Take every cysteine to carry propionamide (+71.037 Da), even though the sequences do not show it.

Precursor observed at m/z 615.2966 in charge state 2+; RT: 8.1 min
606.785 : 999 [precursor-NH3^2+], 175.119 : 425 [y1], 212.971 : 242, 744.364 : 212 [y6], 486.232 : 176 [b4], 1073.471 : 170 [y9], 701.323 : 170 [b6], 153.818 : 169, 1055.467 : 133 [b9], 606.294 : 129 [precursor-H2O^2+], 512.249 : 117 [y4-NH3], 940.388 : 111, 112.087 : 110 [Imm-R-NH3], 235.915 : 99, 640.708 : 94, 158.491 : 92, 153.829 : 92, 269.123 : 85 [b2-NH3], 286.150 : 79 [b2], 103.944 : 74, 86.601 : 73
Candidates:
* REAEQSPQER: 0.99
Chemical formula: C48H80N18O20; Calculated mass: 1228.5796 Da; Precursor error: -0.8 ppm; Share of listed intensity explained: 73%; Backbone bonds with an ion: 5 of 9; Neutral mass: 1228.579 Da; Residues whose order the peaks leave open: A3-E4, Q5-S6, P7-E9

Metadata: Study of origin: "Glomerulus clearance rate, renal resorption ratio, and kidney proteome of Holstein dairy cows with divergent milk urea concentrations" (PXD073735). Origin (species): Bos taurus. The sample: strain: German Holstein; material: kidney cortex and medulla; medium: total mixed ration, 15% crude protein. For digestion, trypsin was used. Instrument | Q Exactive HF.